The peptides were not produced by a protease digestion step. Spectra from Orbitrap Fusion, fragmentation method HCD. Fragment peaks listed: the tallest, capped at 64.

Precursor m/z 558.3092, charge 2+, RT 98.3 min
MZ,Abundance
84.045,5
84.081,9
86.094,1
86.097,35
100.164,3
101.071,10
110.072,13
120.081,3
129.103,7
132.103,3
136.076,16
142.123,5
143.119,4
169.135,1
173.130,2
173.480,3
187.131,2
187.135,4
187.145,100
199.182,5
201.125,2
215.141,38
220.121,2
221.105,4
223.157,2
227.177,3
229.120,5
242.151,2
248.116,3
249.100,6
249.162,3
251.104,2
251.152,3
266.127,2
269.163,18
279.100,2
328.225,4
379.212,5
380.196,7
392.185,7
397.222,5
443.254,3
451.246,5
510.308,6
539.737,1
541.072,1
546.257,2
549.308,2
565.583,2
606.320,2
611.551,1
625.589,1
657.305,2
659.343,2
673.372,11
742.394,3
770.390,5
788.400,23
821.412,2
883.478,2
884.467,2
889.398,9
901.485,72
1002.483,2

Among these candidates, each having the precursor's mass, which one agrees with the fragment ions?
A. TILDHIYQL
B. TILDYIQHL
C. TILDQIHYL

Answer: B

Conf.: confident, 99%
Fragment annotation:
a2 187.145
y7 901.485
b2 215.141
Imm-L/I 86.097
y6 788.400
y2 269.163
Imm-Y 136.076
Imm-H 110.072
y5 673.372
Imm-Q 101.071
y3-NH3 380.196
int LDY 392.185
y4 510.308
y6-H2O 770.390
y3-H2O 379.212
Imm-Q-NH3 84.045
y7²⁺ 451.246
y3 397.222
int LD 229.120
int IL-CO 199.182
b3 328.225
y1 132.103
b4 443.254
y2-H2O 251.152
int IL 227.177
int LD-CO 201.125
int DY-CO 251.104
int QH 266.127
int DY 279.100
y7-H2O 883.478
parent-H2O²⁺ 549.308
b5 606.320
int IQ 242.151